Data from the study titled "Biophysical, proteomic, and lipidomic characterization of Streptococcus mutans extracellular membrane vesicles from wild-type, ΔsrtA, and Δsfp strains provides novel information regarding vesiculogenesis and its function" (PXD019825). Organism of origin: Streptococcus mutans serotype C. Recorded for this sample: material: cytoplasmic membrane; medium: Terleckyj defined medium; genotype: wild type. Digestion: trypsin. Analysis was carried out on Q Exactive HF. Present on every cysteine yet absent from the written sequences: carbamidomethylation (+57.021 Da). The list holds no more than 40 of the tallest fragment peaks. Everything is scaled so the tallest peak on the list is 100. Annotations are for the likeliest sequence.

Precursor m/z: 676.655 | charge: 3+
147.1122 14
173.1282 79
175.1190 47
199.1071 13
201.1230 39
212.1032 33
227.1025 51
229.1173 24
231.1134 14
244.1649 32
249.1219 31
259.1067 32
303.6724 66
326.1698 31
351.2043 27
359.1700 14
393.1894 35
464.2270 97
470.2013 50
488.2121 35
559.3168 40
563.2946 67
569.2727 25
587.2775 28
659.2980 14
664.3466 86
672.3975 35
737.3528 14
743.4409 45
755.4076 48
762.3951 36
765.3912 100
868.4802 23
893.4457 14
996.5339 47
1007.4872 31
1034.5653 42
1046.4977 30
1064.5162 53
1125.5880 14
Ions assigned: 175.12 = y1 +R, 393.19 = y3 +SM, 464.23 = y4 +A, 563.29 = y5 +V, 664.35 = y6 +T, 765.39 = y7 +T, 893.45 = y8 +Q, 1007.49 = y10 +GG, 1064.52 = y11 +G, 1046.50 = y11-H2O, 259.11 = b2-H2O, 488.21 = b5-H2O, 587.28 = b6-H2O, 249.12 = a2, 173.13 = internal-TV-CO, 201.12 = internal-TV, 229.12 = internal-ID
Putative peptide: EFGATVIDMGGGQTTVASMR
Chance of being right: 0.90
Calculated mass: 2026.9452 Da
From protein: Cell division protein FtsA (ftsA, A0AAX1JZP4)
Protein's organism: Streptococcus mutans
Neutral mass: 2026.943 Da
Residues the ladder does not order: E1-M9, S18-M19